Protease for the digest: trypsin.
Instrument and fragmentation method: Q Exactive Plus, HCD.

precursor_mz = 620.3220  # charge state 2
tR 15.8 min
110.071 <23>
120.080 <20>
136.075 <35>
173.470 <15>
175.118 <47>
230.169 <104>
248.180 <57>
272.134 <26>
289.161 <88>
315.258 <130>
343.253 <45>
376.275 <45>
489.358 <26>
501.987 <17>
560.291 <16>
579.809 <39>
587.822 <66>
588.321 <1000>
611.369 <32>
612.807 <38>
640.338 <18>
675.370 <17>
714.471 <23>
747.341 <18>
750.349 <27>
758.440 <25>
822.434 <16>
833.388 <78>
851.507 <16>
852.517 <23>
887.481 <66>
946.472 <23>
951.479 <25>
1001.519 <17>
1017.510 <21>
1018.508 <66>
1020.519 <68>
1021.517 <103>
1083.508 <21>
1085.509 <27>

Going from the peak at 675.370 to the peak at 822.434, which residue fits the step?
The gap amounts to 147.064; the matching residue is phenylalanine (F) at residue mass 147.068.

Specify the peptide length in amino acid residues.
8 residues long.

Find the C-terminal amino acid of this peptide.
R = arginine.

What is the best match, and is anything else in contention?
(+229.16)-IM(+15.99)ANFENR
P(correct): 99%

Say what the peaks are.
120.08: immonium F
175.12: y1
230.17: whole tag
272.13: y2-NH3
289.16: y2
315.26: a1
343.25: b1
588.32: parent-CH4SO 2+
611.37: b4-CH4SO
675.37: b4
750.35: y6
758.44: b5-CH4SO
822.43: b5
833.39: y7-CH4SO
887.48: b6-CH4SO
951.48: b6
1001.52: b7-CH4SO

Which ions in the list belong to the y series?
y1, y2 and y6.

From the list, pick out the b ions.
b1, b4, b5 and b6.